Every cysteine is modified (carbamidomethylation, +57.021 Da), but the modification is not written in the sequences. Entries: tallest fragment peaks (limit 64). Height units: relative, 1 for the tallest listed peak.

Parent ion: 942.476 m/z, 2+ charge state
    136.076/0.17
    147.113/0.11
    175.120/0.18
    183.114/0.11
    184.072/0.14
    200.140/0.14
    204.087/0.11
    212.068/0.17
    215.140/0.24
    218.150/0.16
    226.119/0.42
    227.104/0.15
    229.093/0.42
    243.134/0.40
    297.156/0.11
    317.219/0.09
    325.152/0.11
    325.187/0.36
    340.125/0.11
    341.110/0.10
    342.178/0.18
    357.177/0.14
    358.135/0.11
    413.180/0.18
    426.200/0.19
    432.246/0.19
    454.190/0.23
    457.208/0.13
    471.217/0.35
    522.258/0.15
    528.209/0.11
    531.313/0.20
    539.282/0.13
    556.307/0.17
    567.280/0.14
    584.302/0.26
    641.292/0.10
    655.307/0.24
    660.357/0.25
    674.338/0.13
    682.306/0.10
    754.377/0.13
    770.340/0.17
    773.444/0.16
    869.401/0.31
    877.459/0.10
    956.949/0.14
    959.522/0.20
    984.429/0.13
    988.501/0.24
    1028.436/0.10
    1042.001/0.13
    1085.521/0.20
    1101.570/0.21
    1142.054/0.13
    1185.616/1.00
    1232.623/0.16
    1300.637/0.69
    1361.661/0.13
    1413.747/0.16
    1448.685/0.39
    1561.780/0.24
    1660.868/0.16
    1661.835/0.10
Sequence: LENNIDPEWLEVDVAK, probability 0.99
Theoretical neutral mass: 1882.9313 Da
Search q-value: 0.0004
Fragment ions: [(147.113, "y1"), (200.140, "y2-18"), (215.140, "a2"), (218.150, "y2"), (243.134, "b2"), (317.219, "y3"), (340.125, "int. ENN-18"), (342.178, "int. NNI"), (357.177, "b3"), (358.135, "int. ENN"), (413.180, "int. PEW"), (432.246, "y4"), (454.190, "b4-17"), (457.208, "int. NNID"), (471.217, "b4"), (528.209, "int. DPEW"), (531.313, "y5"), (556.307, "a5"), (567.280, "b5-17"), (584.302, "b5"), (655.307, "int. PEWLE"), (660.357, "y6"), (682.306, "b6-17"), (754.377, "int. PEWLEV"), (773.444, "y7"), (959.522, "y8"), (1185.616, "y10"), (1300.637, "y11")]

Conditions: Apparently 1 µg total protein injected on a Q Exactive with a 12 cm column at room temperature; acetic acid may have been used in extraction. enzyme=trypsin. Which fragmentation method? HCD.